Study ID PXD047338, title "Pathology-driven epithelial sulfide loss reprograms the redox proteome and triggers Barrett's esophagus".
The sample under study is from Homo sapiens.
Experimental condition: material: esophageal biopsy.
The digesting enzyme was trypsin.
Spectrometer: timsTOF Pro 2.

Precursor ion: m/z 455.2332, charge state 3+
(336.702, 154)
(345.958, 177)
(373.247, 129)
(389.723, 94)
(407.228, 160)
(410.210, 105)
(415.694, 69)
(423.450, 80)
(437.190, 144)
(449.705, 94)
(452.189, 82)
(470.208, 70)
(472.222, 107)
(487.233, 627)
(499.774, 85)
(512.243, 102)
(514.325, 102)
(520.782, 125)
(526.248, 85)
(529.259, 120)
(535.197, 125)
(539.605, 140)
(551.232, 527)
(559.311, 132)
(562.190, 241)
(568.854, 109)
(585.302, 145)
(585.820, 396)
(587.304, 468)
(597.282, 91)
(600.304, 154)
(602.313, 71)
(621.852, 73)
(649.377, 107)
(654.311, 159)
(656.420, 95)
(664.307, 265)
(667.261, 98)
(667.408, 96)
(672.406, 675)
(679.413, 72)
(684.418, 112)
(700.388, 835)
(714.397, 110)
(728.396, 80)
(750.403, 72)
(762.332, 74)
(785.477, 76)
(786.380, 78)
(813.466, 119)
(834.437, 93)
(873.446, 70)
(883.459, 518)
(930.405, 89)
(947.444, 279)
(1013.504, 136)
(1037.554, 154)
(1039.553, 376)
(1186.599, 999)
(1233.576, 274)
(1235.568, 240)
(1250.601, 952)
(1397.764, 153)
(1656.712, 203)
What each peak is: 437.190 y3, 529.259 b8-NH3++, 551.232 y4, 587.304 int(FRPW), 664.307 y5, 700.388 b5, 785.477 a6, 813.466 b6, 930.405 y7-NH3, 947.444 y7, 1233.576 y9-NH3, 1250.601 y9
Potential peptides:
1) LFRPWLNM(+15.99)DR (strong)
Modified residues: oxidation on M8 | Calculated monoisotopic mass: 1362.6867 Da | Mass error: -6.5 ppm | Protein: Branched-chain-amino-acid aminotransferase, mitochondrial (BCAT2, O15382) | Location: 117-126 | Protein's organism: Homo sapiens | Stretches of unproven order: F2-R3, P4-W5, M8-R10